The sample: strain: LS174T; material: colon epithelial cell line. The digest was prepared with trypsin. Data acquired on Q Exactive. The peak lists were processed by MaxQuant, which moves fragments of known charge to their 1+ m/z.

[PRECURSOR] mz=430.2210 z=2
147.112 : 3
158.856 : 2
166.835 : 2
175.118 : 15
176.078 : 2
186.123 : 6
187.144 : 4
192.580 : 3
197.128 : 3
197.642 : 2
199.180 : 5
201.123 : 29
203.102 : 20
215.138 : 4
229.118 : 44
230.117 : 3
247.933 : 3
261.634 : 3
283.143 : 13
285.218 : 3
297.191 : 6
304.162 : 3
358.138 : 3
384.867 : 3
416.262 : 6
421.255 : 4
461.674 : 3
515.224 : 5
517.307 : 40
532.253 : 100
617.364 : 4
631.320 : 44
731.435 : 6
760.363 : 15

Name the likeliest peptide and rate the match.
VEVPMER
ID confidence: secure, 99%
Other contenders: none found

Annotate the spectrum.
m/z 175.118: y1
m/z 197.128: int. VP
m/z 201.123: a2
m/z 229.118: b2
m/z 304.162: y2
m/z 515.224: y4-NH3
m/z 532.253: y4
m/z 631.320: y5
m/z 760.363: y6

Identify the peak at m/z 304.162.
The peak at m/z 304.162 belongs to y2, i.e. the last 2 residues (ER), charge 1+.

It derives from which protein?
DNA-dependent protein kinase catalytic subunit (PRKDC, P78527), residues 1994 to 2000.

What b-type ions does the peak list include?
b2.